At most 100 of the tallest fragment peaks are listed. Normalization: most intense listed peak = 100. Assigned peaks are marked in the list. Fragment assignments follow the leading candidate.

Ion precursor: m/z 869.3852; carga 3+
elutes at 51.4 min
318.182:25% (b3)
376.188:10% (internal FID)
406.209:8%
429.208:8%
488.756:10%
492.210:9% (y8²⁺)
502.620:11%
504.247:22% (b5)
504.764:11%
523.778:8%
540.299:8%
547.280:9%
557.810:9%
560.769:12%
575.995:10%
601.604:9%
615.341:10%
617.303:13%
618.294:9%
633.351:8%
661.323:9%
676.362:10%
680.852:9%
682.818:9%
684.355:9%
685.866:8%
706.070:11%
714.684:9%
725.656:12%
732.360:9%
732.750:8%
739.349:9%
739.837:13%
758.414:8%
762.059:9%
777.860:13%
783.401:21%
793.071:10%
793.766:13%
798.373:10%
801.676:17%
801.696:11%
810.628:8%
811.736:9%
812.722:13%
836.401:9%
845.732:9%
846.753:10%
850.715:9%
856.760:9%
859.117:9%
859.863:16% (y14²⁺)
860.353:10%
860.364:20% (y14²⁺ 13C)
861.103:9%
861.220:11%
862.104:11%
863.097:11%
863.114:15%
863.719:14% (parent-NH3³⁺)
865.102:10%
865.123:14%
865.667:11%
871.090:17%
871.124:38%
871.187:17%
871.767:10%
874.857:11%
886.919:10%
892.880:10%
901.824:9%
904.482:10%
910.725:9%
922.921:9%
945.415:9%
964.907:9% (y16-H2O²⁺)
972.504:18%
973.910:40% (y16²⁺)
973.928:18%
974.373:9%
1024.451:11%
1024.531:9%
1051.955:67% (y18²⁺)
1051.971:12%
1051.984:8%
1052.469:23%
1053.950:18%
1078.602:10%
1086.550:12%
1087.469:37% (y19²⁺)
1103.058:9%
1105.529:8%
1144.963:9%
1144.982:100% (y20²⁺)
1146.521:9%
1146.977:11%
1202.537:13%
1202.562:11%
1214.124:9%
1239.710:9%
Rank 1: GFIDAGVEVPHGEEWFSENSEDR
Chance of being right: 0.90
Formula: C114H160N30O41
Theoretical neutral mass: 2605.1357 Da
Error: -0.7 ppm
Cleavages seen: 6 of 22
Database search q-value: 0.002
Protein: Large ribosomal subunit protein uL18 (rpl18, A0ABY6HXU5)
Organism: Candidatus Lokiarchaeum
Observed mass: 2605.134 Da

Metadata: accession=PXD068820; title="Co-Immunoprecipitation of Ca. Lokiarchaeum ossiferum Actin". The sample analysed here came from Candidatus Lokiarchaeum ossiferum. Experimental condition: material: formaldehyde-crosslinked cell lysate; treatment: anti-Lokiactin antibody pull-down; extract: immunoprecipitation, on-bead digest. enzyme=trypsin. Instrument used: timsTOF HT.